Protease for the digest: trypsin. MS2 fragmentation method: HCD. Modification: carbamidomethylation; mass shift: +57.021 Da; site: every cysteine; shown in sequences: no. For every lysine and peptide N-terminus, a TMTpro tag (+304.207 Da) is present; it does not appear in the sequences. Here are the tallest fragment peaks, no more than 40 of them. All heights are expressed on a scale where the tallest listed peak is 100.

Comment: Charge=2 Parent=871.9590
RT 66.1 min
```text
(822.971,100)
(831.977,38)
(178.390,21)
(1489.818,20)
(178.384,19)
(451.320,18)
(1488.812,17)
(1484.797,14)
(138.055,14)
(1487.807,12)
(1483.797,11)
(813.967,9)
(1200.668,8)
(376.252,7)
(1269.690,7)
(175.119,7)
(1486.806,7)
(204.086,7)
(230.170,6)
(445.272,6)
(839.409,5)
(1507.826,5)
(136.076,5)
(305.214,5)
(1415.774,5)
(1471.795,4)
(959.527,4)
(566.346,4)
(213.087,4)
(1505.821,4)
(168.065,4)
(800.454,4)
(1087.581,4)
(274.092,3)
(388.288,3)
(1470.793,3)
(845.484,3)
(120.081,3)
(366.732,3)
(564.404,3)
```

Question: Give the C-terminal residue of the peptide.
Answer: R, arginine.

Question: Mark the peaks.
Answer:
| m/z | ion |
|---|---|
| 175.119 | y1 |
| 845.484 | y8 |
| 959.527 | y9 |
| 1087.581 | y10 |
| 1200.668 | y11 |
| 376.252 | b1 |
| 1269.690 | y12-H3PO4 |
| 445.272 | b2-H3PO4 |
| 800.454 | b5-H3PO4 |
| 822.971 | precursor-H3PO4++ |
| 305.214 | intact tag |

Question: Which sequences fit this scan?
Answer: AS(ph)LQNLLSASQAR
Confidence in the match: 0.99
Close rivals: none close